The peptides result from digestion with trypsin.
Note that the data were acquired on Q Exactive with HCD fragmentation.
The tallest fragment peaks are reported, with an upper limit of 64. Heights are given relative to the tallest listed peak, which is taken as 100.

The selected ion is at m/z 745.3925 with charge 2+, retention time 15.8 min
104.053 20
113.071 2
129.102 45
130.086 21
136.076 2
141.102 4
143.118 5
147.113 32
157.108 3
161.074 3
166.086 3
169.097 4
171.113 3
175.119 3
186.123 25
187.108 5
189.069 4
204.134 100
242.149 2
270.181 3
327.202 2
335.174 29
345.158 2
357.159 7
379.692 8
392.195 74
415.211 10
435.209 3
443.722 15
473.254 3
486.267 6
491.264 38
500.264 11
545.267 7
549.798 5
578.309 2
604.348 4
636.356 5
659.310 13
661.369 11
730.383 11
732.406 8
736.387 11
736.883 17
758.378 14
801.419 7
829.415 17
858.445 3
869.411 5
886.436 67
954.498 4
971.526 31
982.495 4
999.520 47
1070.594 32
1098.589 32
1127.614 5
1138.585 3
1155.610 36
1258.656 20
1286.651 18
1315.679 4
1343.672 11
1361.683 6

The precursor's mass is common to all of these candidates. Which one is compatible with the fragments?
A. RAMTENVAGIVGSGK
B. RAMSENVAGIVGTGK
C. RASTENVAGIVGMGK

(C)
Matches among the b and y ions: 4 for A, 4 for B and 24 for C.

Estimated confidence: 99%
Peak identities:
  104.053 imm(M)
  129.102 y1-H2O
  130.086 y1-NH3
  143.118 int(VA-CO)
  147.113 y1
  161.074 int(GM-CO)
  171.113 int(VA)
  186.123 y2-H2O
  187.108 y2-NH3
  189.069 int(GM)
  204.134 y2
  242.149 int(AGI)
  270.181 int(GIV)
  327.202 int(GIVG)
  335.174 y3
  345.158 int(VGMG)
  379.692 b7++
  392.195 y4
  415.211 b8++
  435.209 b9-NH3++
  443.722 b9++
  491.264 y5
  500.264 b10++
  545.267 b5
  549.798 b11++
  578.309 b12++
  604.348 y6
  659.310 b6
  661.369 y7
  730.383 a7
  732.406 y8
  736.387 precursor-H2O++
  736.883 precursor-NH3++
  758.378 b7
  801.419 a8
  829.415 b8
  858.445 a9
  869.411 b9-NH3
  886.436 b9
  971.526 a10
  982.495 b10-NH3
  999.520 b10
  1070.594 a11
  1098.589 b11
  1127.614 a12
  1138.585 b12-NH3
  1155.610 b12
  1258.656 a13
  1286.651 b13
  1315.679 a14
  1343.672 b14